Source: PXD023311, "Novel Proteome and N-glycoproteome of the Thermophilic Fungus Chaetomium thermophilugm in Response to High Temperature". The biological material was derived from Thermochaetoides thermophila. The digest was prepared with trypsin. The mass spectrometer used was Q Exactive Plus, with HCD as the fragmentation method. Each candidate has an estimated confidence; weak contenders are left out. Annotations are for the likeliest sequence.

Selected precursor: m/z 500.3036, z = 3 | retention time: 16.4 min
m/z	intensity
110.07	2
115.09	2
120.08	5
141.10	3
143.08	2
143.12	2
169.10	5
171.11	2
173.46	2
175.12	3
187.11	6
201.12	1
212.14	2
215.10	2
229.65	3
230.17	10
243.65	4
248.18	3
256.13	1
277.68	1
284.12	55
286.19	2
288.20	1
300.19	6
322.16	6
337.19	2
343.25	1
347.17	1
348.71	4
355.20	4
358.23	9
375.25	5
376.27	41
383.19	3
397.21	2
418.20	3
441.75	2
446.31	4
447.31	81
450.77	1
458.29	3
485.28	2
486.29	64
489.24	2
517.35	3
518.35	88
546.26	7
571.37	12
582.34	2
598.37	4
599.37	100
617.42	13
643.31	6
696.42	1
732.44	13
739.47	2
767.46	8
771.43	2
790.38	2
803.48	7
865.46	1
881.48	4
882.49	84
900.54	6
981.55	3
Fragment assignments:
* 115.09 = int(AA-28)
* 141.10 = int(PA-28)
* 143.08 = int(AA)
* 143.12 = int(VA-28)
* 169.10 = int(PA)
* 171.11 = int(VA)
* 187.11 = int(DV-28)
* 215.10 = int(DV)
* 230.17 = cleaved tag
* 284.12 = int(PAD)
* 358.23 = b1
* 376.27 = y1
* 383.19 = int(PADV)
* 397.21 = int(LPAD)
* 447.31 = y2
* 450.77 = y7^2
* 458.29 = a2
* 486.29 = b2
* 518.35 = y3
* 571.37 = a3
* 582.34 = b3-17
* 599.37 = b3
* 617.42 = y4
* 696.42 = b4
* 732.44 = y5
* 739.47 = a5
* 767.46 = b5
* 803.48 = y6
* 865.46 = b6-17
* 882.49 = b6
* 900.54 = y7
* 981.55 = b7
Putative peptide: [+229.1629]-QQLPADVAAK[+229.1629] (confidence 99%)
Formula: C61[13C]8H117N15[15N]2O19
Precursor error: -2.1 ppm
Matched intensity: 86%
Bond coverage: 9 of 9
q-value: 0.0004
Source protein: Cobalamin-independent methionine synthase MetE C-terminal/archaeal domain-containing protein (CTHT_0019270, G0S313)
Location: 130-139
Observed mass: 1497.889 Da
Stretches of unproven order: none